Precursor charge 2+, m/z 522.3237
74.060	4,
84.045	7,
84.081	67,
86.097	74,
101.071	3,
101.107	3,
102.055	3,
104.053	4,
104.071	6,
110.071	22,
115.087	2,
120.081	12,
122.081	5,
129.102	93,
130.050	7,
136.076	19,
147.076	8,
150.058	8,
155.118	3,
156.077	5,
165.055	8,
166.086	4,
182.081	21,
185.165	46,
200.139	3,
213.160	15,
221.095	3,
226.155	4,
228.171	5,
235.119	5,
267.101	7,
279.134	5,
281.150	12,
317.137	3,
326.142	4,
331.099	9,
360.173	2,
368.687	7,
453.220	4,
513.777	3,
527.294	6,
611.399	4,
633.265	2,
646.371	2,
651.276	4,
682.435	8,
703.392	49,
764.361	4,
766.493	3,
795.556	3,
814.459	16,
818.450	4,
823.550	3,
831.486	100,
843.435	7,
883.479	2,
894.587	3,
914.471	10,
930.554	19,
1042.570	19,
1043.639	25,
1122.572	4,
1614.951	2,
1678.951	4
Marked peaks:
y1 +M: 150.058
y2 +A: 221.095
y6: 646.371
y7 +G: 703.392
y8 +K: 831.486
y9 +V: 930.554
b2 +IV: 213.160
b6: 611.399
b8 +IV: 823.550
b9 +A: 894.587
y8-NH3: 814.459
a2: 185.165
a8: 795.556
prec: 1043.639
internal VK: 228.171
imm(K-NH3): 84.081
imm(L/I): 86.097
imm(K): 101.107
imm(M): 104.053
Putative peptide: IVKGGRIVAM (very high, 99%)
Mods: none
Error: +0.7 ppm
Explained intensity: 54%
Protein: Dihydropyrimidine dehydrogenase [NADP(+)] (DPYD, Q12882)
Residues: 397-406
Organism: Homo sapiens
Order not shown by the fragments: G5-R6, I7-V8

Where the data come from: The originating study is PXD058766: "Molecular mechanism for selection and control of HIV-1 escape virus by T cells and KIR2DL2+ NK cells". The study covers Homo sapiens and Human immunodeficiency virus 1. Conditions of this sample: strain: CD4.221-C*12:02; material: B lymphoblastoid cells; treatment: HIV-1 NL4-3 PolV472A infection; genotype: virus Pol V472A mutant; time: 3 days post infection; extract: HLA class I peptides (W6/32 immunoprecipitation); fraction: odd fraction pool. The peptides under study were measured in the absence of a protease digestion step. Spectra were acquired on Q Exactive HF.